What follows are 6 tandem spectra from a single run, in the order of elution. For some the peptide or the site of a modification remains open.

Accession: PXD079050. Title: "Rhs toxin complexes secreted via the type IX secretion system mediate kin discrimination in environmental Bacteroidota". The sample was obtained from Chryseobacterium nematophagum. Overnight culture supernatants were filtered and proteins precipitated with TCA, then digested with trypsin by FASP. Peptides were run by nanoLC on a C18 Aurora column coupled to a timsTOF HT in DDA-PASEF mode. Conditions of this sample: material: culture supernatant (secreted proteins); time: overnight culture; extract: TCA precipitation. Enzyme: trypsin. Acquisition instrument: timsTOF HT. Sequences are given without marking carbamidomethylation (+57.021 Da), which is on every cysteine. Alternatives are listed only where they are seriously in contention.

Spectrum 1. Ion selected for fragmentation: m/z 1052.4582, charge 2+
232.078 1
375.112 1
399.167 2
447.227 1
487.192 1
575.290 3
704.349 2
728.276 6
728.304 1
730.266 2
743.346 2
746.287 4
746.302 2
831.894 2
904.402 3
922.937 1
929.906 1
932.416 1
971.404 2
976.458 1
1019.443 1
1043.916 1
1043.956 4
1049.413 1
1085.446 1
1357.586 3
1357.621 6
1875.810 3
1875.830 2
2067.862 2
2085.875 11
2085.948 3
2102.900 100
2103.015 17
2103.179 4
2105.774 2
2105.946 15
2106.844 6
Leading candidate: NNTSNSQPQNN(+0.98)SNQQQSGR (55%); NNTSNSQPQNNSNQ(+0.98)QQSGR (15%); NNTSNSQPQNNSN(+0.98)QQQSGR (10%); NNTSNSQPQNNSNQQQSGR selected as M+1 (5%)
Measured neutral mass: 2102.902 Da
Peak assignments for the leading candidate: y(4) (447.227), y(5) (575.290), y(8) (904.402), y(9) (1019.443), y(17) (1875.810), b(7) (746.302), b(9) (971.404), b(10) (1085.446), y(17)-NH3(2+) (929.906), b(4)-H2O (399.167), b(7)-H2O (728.304), parent-NH3(2+) (1043.916)

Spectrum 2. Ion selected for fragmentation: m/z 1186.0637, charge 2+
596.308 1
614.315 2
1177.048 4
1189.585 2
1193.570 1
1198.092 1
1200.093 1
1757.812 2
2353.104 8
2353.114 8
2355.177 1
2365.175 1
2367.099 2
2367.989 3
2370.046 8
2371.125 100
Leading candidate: ENASLVPN(+0.98)GTHQLSSGTGFYYK (35%); ENASLVPNGTHQ(+0.98)LSSGTGFYYK (10%)
Same sequence; the site is what is uncertain.
Measured neutral mass: 2370.113 Da
Peak assignments for the leading candidate: y(16) (1757.812), b(6) (614.315), b(6)-H2O (596.308), parent-H2O(2+) (1177.048), parent (2371.125)

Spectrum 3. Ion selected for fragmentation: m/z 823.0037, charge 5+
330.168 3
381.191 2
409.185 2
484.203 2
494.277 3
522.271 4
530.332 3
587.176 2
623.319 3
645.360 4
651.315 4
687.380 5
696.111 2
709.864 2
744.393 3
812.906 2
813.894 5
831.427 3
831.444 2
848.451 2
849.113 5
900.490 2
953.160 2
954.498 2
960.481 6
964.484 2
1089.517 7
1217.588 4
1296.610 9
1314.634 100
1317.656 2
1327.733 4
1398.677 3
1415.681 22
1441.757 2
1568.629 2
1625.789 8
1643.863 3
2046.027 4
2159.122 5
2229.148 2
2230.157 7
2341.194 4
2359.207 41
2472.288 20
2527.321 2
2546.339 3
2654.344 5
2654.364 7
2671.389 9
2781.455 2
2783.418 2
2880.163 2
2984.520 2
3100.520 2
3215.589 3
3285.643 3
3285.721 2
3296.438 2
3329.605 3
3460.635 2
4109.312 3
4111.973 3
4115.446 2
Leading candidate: GFGFIEMNDDEGQQAIEALN(+0.98)GREFNGKELNVSEAKPR (25%); GFGFIEMNDDEGQQAIEALNGREFN(+0.98)GKELNVSEAKPR (15%)
Same sequence; the site is what is uncertain.
Measured neutral mass: 4109.982 Da
Peak assignments for the leading candidate: y(6) (687.380), y(8) (900.490), y(12) (1327.733), y(13) (1441.757), y(18) (2046.027), y(19) (2159.122), y(20) (2230.157), y(21) (2359.207), y(22) (2472.288), y(23)(3+) (848.451), y(24) (2671.389), y(28) (3100.520), y(29) (3215.589), y(30) (3329.605), y(31) (3460.635), b(4) (409.185), b(5) (522.271), b(6) (651.315), b(14) (1568.629), y(21)-H2O (2341.194), y(24)-NH3 (2654.344), y(25)-H2O (2781.455), a(4) (381.191), a(5) (494.277), a(6) (623.319)

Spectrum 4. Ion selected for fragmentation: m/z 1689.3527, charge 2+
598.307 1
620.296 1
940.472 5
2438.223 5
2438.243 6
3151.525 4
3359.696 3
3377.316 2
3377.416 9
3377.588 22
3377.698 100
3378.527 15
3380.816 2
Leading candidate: ILPSNTPILNNAVNYINSSN(+0.98)GAYNVIGATDTR (20%); ILPSN(+0.98)TPILNNAVNYINSSNGAYNVIGATDTR (10%); ILPSNTPILNN(+0.98)AVNYINSSNGAYNVIGATDTR (5%); ILPSNTPILNNAVNYINSSNGAYN(+0.98)VIGATDTR (5%)
Same sequence; the site is what is uncertain.
Measured neutral mass: 3376.691 Da
Peak assignments for the leading candidate: y(6) (620.296), y(30) (3151.525), parent (3377.698)

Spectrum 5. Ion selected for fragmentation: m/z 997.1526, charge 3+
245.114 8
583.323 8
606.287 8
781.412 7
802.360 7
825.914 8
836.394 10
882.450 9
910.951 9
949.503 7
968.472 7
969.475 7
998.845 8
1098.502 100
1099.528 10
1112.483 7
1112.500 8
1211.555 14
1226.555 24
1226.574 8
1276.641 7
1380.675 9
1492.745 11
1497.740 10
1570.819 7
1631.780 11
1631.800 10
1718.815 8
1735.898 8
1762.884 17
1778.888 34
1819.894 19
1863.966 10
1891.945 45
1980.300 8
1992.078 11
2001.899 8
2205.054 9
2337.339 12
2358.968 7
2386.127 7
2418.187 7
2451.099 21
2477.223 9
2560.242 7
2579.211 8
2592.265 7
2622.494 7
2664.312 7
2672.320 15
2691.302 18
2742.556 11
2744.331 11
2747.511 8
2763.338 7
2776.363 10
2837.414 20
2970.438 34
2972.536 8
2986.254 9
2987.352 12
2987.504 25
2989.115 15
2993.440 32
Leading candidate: TEKDN(+0.98)GGVYFVPALTGLGAPYWDQYAR (80%)
Measured neutral mass: 2988.436 Da
Peak assignments: y(8) (1098.502), y(10) (1226.555), y(13) (1497.740), y(16) (1778.888), b(8) (802.360), b(10) (1112.483), b(11) (1211.555), b(11)(2+) (606.287), b(14) (1492.745), b(16)(2+) (825.914), b(17)(2+) (882.450), b(18)(2+) (910.951), b(19) (1891.945), b(25) (2744.331)

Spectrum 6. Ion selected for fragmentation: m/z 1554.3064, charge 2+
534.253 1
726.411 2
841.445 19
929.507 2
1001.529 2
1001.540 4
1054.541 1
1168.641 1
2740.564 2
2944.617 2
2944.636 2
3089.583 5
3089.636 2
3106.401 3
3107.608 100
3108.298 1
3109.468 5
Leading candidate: AIINSNLGFAPSNN(+0.98)GENIILNVPPLTEER (35%); AIINSNLGFAPSNNGEN(+0.98)IILNVPPLTEER (10%); AIINSNLGFAPSN(+0.98)NGENIILNVPPLTEER (5%)
Same sequence; the site is what is uncertain.
Measured neutral mass: 3106.598 Da
Peak assignments for the leading candidate: y(4) (534.253), y(7) (841.445), y(9) (1054.541), b(7) (726.411), b(10) (1001.540), parent (3107.608)